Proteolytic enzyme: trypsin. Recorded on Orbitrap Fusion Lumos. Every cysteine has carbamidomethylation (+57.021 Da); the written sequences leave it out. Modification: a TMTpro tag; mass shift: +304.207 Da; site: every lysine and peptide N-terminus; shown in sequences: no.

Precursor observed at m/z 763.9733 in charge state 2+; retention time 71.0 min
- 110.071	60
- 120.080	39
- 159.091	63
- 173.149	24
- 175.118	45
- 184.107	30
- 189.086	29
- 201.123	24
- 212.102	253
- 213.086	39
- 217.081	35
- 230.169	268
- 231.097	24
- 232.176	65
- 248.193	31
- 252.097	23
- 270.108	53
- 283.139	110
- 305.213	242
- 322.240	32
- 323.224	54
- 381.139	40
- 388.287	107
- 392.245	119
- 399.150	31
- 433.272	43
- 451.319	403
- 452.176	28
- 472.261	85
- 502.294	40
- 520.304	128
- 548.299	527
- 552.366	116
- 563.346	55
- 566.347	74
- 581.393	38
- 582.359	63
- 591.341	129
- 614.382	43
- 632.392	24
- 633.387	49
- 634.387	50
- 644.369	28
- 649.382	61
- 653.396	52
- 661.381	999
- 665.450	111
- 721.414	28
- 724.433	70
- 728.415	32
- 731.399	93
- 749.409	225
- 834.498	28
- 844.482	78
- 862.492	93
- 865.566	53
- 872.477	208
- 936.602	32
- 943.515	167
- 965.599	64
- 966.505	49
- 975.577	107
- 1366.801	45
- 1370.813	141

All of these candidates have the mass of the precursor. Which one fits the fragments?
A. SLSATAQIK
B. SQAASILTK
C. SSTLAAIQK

SQAASILTK, option B. Compare the matched b and y ions: 2 for A, 11 for B and 2 for C.

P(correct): 0.99
Fragment annotation:
305.213	cleaved tag
392.245	b1
451.319	y1
502.294	b2-H2O
520.304	b2
552.366	y2
563.346	a3
591.341	b3
644.369	b4-H2O
665.450	y3
721.414	a5
731.399	b5-H2O
749.409	b5
834.498	a6
844.482	b6-H2O
862.492	b6
865.566	y5
936.602	y6
975.577	b7